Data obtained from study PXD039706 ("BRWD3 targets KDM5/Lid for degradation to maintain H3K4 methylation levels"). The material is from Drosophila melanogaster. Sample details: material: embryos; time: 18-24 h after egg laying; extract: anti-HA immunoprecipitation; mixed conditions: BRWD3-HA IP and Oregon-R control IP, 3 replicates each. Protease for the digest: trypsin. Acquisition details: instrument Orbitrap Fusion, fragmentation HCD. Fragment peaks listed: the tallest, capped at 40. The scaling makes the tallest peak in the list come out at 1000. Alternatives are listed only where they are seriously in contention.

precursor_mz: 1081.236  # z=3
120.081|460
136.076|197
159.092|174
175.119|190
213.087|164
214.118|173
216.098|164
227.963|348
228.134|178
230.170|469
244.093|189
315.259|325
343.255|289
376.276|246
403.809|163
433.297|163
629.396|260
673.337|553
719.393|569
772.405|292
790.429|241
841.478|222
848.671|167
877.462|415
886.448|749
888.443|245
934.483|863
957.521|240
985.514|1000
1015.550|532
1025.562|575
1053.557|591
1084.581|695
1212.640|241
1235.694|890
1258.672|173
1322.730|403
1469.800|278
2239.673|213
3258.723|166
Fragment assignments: 120.081 imm. F, 175.119 y1, 213.087 int. PD, 214.118 int. VN, 216.098 int. QD-CO, 228.134 int. VQ, 230.170 cleaved tag, 244.093 int. QD, 629.396 y5, 673.337 b4, 772.405 b5, 841.478 y7, 886.448 b6, 957.521 a7, 985.514 b7, 1025.562 y9, 1084.581 b8, 1212.640 b9, 1235.694 y11, 1322.730 y12, 1469.800 y13
Top hit: [TMT6plex]-VDNDVNVVQAQDFVFSPLPSPDELVIR (almost certain)
Molecular formula: C143[13C]4H230N35[15N]O46 | Calculated monoisotopic mass: 3240.6869 Da | Cleavages seen: 13 of 26 | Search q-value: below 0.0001 | Order taken from the database: V1-D4, A10-V14, P17-L18, P19-S20, P21-D22, E23-I26